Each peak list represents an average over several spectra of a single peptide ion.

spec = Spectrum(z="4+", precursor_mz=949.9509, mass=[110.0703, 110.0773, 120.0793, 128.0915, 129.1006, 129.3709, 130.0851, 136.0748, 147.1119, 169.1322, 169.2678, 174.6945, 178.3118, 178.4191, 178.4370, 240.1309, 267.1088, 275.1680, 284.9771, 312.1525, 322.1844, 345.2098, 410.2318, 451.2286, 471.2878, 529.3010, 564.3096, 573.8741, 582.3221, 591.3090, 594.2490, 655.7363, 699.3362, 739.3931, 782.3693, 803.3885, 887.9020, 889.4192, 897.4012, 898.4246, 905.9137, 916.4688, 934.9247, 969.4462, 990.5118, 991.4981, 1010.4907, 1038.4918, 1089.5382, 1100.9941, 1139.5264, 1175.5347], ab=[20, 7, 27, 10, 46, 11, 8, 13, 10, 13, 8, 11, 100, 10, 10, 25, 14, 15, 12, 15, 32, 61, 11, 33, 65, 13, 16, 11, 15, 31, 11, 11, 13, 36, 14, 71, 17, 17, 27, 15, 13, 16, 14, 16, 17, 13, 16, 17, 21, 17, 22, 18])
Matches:
1. IAHELM[+15.9949]ADLEKETVDFVDN[+0.9840]YDGTEKIPDVM[+15.9949]PTK (probable, 90%)
Monoisotopic mass: 3795.7747 Da
Explained intensity: 48%
Source protein: DNA gyrase subunit A (gyrA, P0AES4)
Residues whose order the peaks leave open: I1-H3, M6-A7, K11-V14, D15-K25, P27-D28, V29-M30, P31-T32
Assignments: 110.0703: H immonium, 120.0793: F immonium, 129.1006: y1-H2O, 130.0851: y1-NH3, 136.0748: Y immonium, 147.1119: y1, 312.1525: internal PDV, 322.1844: b3, 345.2098: y3, 451.2286: b4, 564.3096: b5, 591.3090: y5, 739.3931: y7-CH4SO, 782.3693: b7, 803.3885: y7, 897.4012: b8, 916.4688: y8, 1010.4907: b9, 1100.9941: y19^2+, 1139.5264: b10

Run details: Species of origin: Escherichia coli. The peptide ions were fragmented by HCD.